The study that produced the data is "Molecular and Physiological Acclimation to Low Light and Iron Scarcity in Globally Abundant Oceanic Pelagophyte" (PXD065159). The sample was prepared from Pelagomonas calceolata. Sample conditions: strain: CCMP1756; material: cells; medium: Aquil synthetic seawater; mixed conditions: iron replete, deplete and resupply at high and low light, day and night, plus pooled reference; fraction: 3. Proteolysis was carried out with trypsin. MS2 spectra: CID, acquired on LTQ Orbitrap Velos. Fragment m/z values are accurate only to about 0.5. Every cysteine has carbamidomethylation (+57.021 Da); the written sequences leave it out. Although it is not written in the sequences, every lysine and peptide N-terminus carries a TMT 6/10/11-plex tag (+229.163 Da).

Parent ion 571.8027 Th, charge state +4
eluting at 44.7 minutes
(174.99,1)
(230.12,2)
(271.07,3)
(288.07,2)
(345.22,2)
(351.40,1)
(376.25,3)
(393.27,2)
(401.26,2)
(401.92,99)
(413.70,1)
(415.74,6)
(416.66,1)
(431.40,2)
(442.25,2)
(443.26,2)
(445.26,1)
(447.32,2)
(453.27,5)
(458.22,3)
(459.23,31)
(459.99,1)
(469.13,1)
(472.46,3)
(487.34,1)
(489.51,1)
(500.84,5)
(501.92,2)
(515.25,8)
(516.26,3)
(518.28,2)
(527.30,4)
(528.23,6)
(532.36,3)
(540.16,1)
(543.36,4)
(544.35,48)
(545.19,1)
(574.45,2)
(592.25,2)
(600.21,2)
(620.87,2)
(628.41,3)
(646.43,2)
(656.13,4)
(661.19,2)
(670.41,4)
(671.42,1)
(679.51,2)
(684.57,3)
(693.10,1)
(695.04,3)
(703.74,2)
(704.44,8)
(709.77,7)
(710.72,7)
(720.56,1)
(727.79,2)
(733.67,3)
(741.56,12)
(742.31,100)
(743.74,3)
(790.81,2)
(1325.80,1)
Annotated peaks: 515.25 [y4]; 401.92 [y6++]; 459.23 [y7++]; 415.74 [b3++]; 472.46 [b4++]; 500.84 [b5++]; 656.13 [b7++]; 742.31 [b9++]; 704.44 [b14+++]; 401.26 [y3-NH3]; 516.26 [y4 13C]
Match: KNELGFYGDMRPNER
ID confidence: 0.99
Mods: only the fixed ones | Chemical formula: C94[13C]8H160N26[15N]2O29S | Error: -0.8 ppm | Matched intensity: 60% | Backbone bonds with an ion: 8 of 14 | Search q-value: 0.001 | Neutral mass: 2283.182 Da | Order not shown by the fragments: K1-E3, F6-Y7, M10-R11, P12-E14